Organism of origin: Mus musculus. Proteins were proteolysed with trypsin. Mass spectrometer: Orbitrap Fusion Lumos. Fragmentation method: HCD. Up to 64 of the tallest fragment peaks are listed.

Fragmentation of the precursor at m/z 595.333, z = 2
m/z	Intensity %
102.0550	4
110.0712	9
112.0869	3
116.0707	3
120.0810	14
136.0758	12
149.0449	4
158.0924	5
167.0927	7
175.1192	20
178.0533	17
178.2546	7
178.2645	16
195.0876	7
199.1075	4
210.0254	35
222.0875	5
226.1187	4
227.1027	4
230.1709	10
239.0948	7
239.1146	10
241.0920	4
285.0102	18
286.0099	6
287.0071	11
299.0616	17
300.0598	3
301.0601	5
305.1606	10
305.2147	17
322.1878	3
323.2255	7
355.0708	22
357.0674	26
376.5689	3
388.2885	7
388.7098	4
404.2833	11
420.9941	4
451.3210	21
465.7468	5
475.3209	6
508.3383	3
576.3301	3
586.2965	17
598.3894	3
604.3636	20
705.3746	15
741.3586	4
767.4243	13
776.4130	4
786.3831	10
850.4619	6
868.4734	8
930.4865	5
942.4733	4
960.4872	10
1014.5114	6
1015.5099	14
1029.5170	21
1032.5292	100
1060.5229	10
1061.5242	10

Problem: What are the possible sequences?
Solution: [TMTpro]-VAEYTFR (secure, 99%)

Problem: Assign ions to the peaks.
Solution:
175.1192	y1
322.1878	y2
586.2965	y4
786.3831	y6
404.2833	b1
475.3209	b2
604.3636	b3
767.4243	b4
868.4734	b5
158.0924	y1-NH3
305.1606	y2-NH3
850.4619	b5-H2O
102.0550	Imm-E
112.0869	Imm-R-NH3
120.0810	Imm-F
136.0758	Imm-Y
305.2147	whole tag

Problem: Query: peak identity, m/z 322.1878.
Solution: The ion y2 accounts for m/z 322.1878: the last 2 residues (FR), charge 1+.